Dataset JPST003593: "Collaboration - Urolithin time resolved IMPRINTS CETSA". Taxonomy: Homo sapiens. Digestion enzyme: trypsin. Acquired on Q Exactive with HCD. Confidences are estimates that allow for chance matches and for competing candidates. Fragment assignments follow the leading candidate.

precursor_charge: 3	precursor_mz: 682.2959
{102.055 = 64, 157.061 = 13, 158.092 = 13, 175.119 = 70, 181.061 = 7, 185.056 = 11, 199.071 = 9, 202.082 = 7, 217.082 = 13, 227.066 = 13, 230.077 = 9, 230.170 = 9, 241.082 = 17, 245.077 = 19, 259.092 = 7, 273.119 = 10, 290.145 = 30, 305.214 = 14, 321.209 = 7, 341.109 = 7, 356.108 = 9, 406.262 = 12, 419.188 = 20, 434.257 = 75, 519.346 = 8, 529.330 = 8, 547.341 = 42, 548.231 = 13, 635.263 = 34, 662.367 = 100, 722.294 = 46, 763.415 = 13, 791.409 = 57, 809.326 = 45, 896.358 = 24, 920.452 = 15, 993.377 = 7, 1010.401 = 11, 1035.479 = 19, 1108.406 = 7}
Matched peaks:
- y1+ +R, 175.12
- y2+ +D, 290.15
- y3+ +E, 419.19
- y4+ +E, 548.23
- y5+ +S, 635.26
- y6+ +S, 722.29
- y7+ +S, 809.33
- y8+ +S, 896.36
- y9+ +N, 1010.40
- b1+ +(tmtpro)-E, 434.26
- b2+ +L, 547.34
- b3+ +D, 662.37
- b4+ +E, 791.41
- b5+ +E, 920.45
- b6+ +D, 1035.48
- y1-NH3+, 158.09
- y2-NH3+, 273.12
- y9-NH3+, 993.38
- y10-NH3+, 1108.41
- b2-H2O+, 529.33
- a1+, 406.26
- a2+, 519.35
- a4+, 763.42
- internal SE-H2O, 199.07
- internal NS, 202.08
- internal SE, 217.08
- internal DE-H2O, 227.07
- internal DN, 230.08
- internal EE-H2O, 241.08
- internal DE, 245.08
- internal EE, 259.09
- Imm-E, 102.06
- intact tag, 305.21
Proposed sequence: (tmtpro)-ELDEEDNSSSSEEDR
Probability: 99%
PTMs: a TMTpro tag on the N-terminus | Formula: C73[13C]7H126N20[15N]2O40 | Calculated monoisotopic mass: 2043.8677 Da | Explained intensity: 93% | Neutral mass: 2043.866 Da | Residues whose order the peaks leave open: none